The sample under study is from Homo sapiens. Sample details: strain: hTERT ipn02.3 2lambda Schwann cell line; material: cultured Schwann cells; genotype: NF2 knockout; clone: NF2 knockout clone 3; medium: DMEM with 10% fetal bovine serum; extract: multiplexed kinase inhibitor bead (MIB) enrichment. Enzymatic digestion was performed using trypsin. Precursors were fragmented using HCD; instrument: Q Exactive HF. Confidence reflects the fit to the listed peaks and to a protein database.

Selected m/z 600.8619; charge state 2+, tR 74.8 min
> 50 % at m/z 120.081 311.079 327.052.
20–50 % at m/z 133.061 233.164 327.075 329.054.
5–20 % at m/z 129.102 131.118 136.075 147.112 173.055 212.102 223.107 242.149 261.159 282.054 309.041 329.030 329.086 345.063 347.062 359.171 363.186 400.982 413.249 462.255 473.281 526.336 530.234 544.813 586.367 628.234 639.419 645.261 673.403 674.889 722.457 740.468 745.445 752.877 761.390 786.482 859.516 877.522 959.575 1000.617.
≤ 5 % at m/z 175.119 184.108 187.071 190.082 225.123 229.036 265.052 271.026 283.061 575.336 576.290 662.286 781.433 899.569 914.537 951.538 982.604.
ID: IQTIGILVSEK
Assignment confidence: likely, 80%
Ion assignments: y1 at 147.112, y3 at 363.186, y4 at 462.255, y5 at 575.336, y7 at 745.445, y9 at 959.575, b2 at 242.149, y1-H2O at 129.102, b2-NH3 at 225.123